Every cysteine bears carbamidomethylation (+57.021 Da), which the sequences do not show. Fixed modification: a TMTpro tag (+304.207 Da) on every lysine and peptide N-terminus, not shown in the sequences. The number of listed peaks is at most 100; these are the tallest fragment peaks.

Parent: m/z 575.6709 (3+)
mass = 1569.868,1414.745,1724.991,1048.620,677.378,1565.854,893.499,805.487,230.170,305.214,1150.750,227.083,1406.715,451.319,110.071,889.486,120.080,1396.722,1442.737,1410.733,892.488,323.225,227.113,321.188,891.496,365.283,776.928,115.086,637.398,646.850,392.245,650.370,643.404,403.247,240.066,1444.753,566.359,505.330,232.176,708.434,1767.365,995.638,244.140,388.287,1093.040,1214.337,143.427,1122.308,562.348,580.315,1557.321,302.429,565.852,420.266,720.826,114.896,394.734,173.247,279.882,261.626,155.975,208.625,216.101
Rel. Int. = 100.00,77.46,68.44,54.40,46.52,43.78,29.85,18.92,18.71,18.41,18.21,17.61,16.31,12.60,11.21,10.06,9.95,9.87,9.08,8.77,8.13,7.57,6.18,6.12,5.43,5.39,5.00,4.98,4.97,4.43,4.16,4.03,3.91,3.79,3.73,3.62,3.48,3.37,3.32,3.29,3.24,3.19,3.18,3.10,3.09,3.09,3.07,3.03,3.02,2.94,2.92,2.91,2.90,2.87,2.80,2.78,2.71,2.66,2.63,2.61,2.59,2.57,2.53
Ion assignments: 1724.991 parent, 1048.620 y6, 677.378 b4, 805.487 y4, 305.214 tag ion, 451.319 y1, 637.398 y2, 392.245 b1, 403.247 y4^2, 505.330 b2, 708.434 y3, 562.348 b3, 394.734 y4-NH3^2
Leading candidate: SLGDSRPAWK
ID confidence: confident, 99%
Chemical formula: C65[13C]14H127N17[15N]4O21; Theoretical neutral mass: 1723.9866 Da; Error: +2.4 ppm; Share of listed intensity explained: 32%; Bonds covered: 8 of 9; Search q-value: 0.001; Order taken from the database: S5-R6

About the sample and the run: Proteolytic enzyme: trypsin. Data were collected on Orbitrap Exploris 480. Fragment m/z values are singly charged equivalents where a charge could be assigned, and as recorded otherwise.